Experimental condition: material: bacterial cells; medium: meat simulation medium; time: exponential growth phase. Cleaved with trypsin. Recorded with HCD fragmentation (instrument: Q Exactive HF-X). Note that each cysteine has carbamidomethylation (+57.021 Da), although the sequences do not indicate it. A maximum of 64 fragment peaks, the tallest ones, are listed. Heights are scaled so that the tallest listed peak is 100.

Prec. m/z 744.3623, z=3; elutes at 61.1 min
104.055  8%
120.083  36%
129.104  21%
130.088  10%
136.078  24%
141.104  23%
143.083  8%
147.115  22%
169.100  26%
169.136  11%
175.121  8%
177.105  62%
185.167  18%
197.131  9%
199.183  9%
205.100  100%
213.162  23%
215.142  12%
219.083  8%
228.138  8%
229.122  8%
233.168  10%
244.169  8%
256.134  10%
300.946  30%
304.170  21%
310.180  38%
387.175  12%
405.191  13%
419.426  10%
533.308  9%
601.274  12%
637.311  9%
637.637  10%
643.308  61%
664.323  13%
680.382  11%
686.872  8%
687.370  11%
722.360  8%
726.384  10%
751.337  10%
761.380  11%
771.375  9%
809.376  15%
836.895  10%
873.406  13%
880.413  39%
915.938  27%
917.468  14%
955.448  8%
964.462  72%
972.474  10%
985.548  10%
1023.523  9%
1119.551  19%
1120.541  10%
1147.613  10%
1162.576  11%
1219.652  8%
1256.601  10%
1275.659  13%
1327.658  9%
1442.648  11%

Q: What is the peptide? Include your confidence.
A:
* GFVPASMVDAHFVDDFSVYK (99%)

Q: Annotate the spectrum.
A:
104.055 → Imm-M
120.083 → Imm-F
129.104 → y1-H2O
130.088 → y1-NH3
136.078 → Imm-Y
141.104 → PA-CO internal
147.115 → y1
169.100 → PA internal
169.136 → VP-CO internal
177.105 → a2
197.131 → VP internal
205.100 → b2
219.083 → SM internal
256.134 → PAS internal
304.170 → b3
310.180 → y2
387.175 → PASM internal
601.274 → PASMVD internal
643.308 → y17+++
664.323 → y11++
771.375 → y13++
836.895 → y14++
873.406 → y7
880.413 → y15++
915.938 → y16++
955.448 → y8-NH3
964.462 → y17++
972.474 → y8
1119.551 → y9
1256.601 → y10
1327.658 → y11
1442.648 → y12